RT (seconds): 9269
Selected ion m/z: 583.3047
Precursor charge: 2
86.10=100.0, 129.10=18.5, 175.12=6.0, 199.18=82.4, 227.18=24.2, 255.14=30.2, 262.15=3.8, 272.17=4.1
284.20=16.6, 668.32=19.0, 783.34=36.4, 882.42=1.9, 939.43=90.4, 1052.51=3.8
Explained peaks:
175.12	y1
262.15	y2
668.32	y5
783.34	y6
882.42	y7
939.43	y8
1052.51	y9
227.18	b2
284.20	b3
199.18	a2
86.10	immonium L/I
First choice: LLGVDC[Carbamidomethyl]FVSR
ID confidence: 0.99
Precursor mass error: -1.1 ppm | Intensity explained: 88% | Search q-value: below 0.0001 | Precursor neutral mass: 1164.595 Da | Order not fixed by the main ion series: C6-V8

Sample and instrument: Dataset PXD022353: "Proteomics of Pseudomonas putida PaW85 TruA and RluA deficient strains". Organism(s): Pseudomonas putida KT2440. Cells grown in M9 glucose + casamino acids to mid-log (OD580 ~1.0); whole-cell proteome trypsin digested; label-free LC-MS/MS on Agilent 1200 nanoLC with LTQ Orbitrap XL; MaxQuant/Perseus quantification. Sample details: strain: PaW85 (KT2440 isogenic); material: whole cells; genotype: wild type; medium: M9 glucose + casamino acids; time: mid-log phase. The enzyme used for digestion was trypsin. The instrument used was LTQ Orbitrap XL.